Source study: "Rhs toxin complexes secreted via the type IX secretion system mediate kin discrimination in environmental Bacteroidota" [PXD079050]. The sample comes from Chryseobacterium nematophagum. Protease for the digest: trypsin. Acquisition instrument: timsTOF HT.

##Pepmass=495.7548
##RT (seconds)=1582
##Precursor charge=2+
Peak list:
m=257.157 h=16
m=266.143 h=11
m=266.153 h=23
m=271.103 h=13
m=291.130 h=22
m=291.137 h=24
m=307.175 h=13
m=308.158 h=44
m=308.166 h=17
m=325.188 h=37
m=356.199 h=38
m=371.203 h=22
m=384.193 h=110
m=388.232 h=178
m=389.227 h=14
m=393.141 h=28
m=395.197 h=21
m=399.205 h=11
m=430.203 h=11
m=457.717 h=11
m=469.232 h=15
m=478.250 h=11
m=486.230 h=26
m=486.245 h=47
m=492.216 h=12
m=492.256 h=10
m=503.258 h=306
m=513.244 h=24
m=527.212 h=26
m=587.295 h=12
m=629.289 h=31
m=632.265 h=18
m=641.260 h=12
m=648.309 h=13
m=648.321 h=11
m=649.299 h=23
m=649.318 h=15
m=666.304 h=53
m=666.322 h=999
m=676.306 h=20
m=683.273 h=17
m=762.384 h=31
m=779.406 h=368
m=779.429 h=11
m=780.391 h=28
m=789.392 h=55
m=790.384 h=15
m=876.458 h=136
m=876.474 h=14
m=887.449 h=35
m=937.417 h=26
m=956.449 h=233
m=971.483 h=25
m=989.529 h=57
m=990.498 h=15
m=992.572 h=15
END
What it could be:
1) NPIYDNVR [99%]
Modified residues: none | Chemical formula: C43H67N13O14 | Monoisotopic mass: 989.4930 Da | Matched intensity: 65% | Cleavages seen: 5 of 7 | Source protein: SusD/RagB family nutrient-binding outer membrane lipoprotein (D1632_16905, A0A3M7L8W0) | Residues: 268-275 | Order not fixed by the main ion series: N6-R8
What each peak is: 307.175 -> b3-18, 308.158 -> b3-17, 325.188 -> b3, 371.203 -> y3-17, 388.232 -> y3, 393.141 -> int(YDN), 486.230 -> y4-17, 503.258 -> y4, 648.309 -> y5-18, 649.299 -> y5-17, 666.322 -> y5, 762.384 -> y6-17, 779.406 -> y6, 876.458 -> y7, 990.498 -> p